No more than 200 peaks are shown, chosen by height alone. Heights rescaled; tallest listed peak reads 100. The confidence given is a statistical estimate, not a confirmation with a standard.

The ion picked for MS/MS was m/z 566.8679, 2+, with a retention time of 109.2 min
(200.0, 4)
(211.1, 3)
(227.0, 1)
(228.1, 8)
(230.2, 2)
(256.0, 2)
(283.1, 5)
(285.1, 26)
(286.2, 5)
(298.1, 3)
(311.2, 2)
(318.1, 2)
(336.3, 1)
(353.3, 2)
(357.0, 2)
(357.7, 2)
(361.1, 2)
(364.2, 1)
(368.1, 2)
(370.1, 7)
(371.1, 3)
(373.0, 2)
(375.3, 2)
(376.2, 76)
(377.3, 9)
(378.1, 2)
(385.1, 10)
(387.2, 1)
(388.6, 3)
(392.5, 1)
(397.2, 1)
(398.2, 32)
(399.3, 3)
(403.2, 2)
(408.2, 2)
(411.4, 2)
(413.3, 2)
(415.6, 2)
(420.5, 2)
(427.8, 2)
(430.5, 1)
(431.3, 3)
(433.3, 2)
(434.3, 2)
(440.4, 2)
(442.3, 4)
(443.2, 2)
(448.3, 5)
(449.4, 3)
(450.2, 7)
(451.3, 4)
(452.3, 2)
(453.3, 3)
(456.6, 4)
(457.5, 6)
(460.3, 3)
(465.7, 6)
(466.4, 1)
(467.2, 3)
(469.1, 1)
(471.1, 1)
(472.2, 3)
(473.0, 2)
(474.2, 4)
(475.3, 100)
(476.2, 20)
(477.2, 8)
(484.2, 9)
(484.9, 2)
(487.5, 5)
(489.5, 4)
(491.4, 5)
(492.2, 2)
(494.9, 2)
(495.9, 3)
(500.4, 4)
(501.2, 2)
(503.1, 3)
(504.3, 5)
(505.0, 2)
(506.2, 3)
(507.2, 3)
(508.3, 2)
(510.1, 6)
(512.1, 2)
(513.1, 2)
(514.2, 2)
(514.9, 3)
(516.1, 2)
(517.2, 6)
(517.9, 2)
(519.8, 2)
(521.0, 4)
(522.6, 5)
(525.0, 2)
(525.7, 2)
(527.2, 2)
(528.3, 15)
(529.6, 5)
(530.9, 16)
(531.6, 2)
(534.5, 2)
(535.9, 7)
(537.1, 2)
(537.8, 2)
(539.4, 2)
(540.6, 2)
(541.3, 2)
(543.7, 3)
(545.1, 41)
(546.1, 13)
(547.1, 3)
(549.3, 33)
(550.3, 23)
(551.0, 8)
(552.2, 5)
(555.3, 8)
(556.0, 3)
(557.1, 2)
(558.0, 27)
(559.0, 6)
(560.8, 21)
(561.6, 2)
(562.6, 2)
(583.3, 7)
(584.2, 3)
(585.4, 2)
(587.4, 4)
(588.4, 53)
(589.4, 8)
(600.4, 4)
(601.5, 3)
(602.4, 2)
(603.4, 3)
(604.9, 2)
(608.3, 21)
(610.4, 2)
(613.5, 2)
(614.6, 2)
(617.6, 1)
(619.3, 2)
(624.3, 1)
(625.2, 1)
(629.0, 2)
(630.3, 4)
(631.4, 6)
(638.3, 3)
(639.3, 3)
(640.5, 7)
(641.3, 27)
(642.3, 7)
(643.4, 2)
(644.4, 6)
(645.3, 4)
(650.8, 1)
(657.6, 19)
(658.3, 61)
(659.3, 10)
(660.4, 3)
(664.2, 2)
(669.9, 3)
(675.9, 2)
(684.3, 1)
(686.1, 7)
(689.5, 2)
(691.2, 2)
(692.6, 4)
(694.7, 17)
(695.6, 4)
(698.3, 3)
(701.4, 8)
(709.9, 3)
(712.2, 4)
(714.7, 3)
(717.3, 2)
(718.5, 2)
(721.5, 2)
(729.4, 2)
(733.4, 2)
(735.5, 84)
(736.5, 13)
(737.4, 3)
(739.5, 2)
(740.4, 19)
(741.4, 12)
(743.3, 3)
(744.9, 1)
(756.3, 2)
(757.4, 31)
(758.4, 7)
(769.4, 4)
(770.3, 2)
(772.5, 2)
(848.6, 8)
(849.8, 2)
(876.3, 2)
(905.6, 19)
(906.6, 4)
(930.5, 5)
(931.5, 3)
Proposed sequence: NLGLFIVK[TMT6plex], secure, 99%
Error: -0.5 ppm
Matched intensity: 52%
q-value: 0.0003
From protein: CCA tRNA nucleotidyltransferase 1, mitochondrial (TRNT1, Q96Q11)
Location: 321-328
Precursor neutral mass: 1131.721 Da
Residues the ladder does not order: N1-L2
Annotated peaks:
ion	m/z
y(1)	376.2
y(2)	475.3
y(3)	588.4
y(4)	735.5
y(5)	848.6
y(6)	905.6
b(2)	228.1
b(3)	285.1
b(4)	398.2
b(5)	545.1
b(6)	658.3
b(7)	757.4
b(2)-NH3	211.1
b(5)-NH3	528.3
b(6)-NH3	641.3
b(7)-NH3	740.4
prec-H2O²⁺	558.0
y(1) M+1	377.3
b(4) M+1	399.3
y(2) M+1	476.2
b(5) M+1	546.1
y(3) M+1	589.4
b(6)-NH3 M+1	642.3
b(6) M+1	659.3
y(4) M+1	736.5
b(7) M+1	758.4
y(6) M+1	906.6

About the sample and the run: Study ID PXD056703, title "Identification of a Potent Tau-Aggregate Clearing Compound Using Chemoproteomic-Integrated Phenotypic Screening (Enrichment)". The sample material stems from Homo sapiens. Recorded for this sample: strain: SH-SY5Y; material: cell lysate; extract: streptavidin enrichment of probe-labelled proteins. Proteolysis was carried out with trypsin. The measurements used Orbitrap Fusion Lumos as the mass spectrometer and CID for fragmentation. Expect fragment mass errors of up to 0.5 m/z.